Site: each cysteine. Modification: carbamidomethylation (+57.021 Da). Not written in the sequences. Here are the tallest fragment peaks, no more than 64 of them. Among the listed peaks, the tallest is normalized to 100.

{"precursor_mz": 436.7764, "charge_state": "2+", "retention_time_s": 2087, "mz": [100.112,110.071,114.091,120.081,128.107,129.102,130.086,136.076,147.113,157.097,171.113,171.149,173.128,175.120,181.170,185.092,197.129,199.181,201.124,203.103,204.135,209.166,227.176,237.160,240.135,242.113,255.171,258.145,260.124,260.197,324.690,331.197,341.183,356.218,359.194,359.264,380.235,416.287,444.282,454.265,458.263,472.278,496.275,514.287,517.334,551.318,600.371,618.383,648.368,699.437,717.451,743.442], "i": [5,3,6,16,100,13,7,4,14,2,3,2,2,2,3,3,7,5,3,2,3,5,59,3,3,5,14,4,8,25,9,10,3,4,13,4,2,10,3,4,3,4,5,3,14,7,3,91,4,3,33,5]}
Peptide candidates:
1. (+42.01)-LVTTGVLK: almost certain
Modifications: acetylation on the N-terminus
Chemical formula: C40H73N9O12
Theoretical neutral mass: 871.5379 Da
Bond coverage: 7 of 7
From protein: Histone H1.0 (H1-0, P07305)
Residues whose order the peaks leave open: none
Marked peaks: a(1) 128.11 | y(6) 618.38 | a(2) 227.18 | y(7) 717.45 | y(2) 260.20 | y(5) 517.33 | y(1) 147.11 | b(2) 255.17 | VTTG internal 359.19 | y(1)-H2O 129.10 | y(4) 416.29 | TTG internal 260.12 | y(1)-NH3 130.09 | TTG-H2O internal 242.11 | b(5)-H2O 496.28 | TGV internal 258.15 | y(3) 359.26 | b(3) 356.22 | y(7)-H2O 699.44 | y(6)-H2O 600.37 | b(5) 514.29 | b(2)-H2O 237.16 | VT internal 201.12 | TGV-H2O internal 240.14 | TT-H2O internal 185.09 | VT-CO internal 173.13 | GV internal 157.10 | TT internal 203.10

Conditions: Sample species: Homo sapiens. Protease: trypsin. Fragmentation: HCD.